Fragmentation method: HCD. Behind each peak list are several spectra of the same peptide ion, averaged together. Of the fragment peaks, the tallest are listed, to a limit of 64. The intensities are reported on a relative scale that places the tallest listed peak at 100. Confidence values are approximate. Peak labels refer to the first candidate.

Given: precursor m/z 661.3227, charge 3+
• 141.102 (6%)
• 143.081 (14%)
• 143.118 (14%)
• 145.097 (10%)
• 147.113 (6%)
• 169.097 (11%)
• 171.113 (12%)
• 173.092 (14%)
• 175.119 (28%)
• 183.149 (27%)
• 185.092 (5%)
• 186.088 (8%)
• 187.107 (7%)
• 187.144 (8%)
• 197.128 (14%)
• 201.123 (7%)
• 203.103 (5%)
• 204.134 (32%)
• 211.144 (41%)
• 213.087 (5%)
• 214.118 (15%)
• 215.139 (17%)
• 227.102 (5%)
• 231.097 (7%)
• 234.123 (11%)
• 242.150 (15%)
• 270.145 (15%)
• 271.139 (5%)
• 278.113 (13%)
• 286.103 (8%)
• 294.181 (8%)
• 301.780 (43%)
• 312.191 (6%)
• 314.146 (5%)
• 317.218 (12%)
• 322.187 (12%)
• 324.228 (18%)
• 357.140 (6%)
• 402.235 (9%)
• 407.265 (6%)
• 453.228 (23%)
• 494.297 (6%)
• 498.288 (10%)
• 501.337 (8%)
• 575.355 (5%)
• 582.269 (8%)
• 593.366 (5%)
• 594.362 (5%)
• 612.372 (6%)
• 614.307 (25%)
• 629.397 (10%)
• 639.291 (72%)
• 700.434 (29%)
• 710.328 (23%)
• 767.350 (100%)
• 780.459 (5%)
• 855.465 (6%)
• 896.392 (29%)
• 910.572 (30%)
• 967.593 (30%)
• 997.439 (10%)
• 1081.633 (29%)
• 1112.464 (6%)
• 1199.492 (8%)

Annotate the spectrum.
ion	m/z
b2-H2O	169.097
y1	175.119
internal-GAG	186.088
b2	187.107
b3-H2O	270.145
internal-TPL-H2O	294.181
internal-TPL	312.191
y2	322.187
internal-PLI	324.228
y3	453.228
b5	498.288
y4	582.269
b6-H2O	593.366
y5	639.291
y6	710.328
y7	767.350
y8	896.392
y9	997.439
y10	1112.464
y11	1199.492

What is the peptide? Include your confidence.
VSTPLITASDTEGAGEMFR
Confidence in the match: 99%